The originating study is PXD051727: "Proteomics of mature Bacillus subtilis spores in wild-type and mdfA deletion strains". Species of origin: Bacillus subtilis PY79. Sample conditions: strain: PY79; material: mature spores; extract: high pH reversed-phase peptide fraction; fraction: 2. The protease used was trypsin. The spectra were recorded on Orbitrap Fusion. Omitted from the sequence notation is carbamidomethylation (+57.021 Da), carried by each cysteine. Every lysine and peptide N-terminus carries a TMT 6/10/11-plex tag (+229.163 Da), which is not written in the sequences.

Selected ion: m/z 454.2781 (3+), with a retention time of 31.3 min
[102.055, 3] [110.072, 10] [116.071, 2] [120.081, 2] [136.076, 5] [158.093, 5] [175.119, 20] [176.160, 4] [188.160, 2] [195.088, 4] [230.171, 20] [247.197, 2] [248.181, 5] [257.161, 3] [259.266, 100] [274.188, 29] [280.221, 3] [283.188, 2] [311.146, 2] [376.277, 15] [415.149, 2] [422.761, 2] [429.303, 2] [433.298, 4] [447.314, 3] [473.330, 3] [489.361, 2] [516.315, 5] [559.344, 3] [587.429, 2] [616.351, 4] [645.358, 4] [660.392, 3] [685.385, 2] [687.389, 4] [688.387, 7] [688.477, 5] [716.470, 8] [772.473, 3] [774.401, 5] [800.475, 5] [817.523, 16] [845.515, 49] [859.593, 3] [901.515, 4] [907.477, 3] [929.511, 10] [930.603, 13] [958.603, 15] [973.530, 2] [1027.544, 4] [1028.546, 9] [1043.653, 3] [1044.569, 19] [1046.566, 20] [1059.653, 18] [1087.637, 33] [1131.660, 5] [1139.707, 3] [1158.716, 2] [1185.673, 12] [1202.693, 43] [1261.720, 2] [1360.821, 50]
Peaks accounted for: y1 175.119, y2 274.188, y4 516.315, y5 645.358, y6 774.401, b1 587.429, b2 716.470, b3 845.515, b4 958.603, b5 1087.637, y1-NH3 158.093, y2-NH3 257.161, a2 688.477, a3 817.523, a4 930.603, a5 1059.653, parent 1360.821, imm(E) 102.055, tag ion 230.171
Proposed peptides:
1. KEEIEVR (confidence 0.99)
Calculated monoisotopic mass: 1359.8128 Da; Precursor error: -0.2 ppm; Intensity explained: 47%; From protein: Chaperone protein DnaK (dnaK, P17820); Protein's organism: Bacillus subtilis; Precursor neutral mass: 1359.812 Da; Order not fixed by the main ion series: none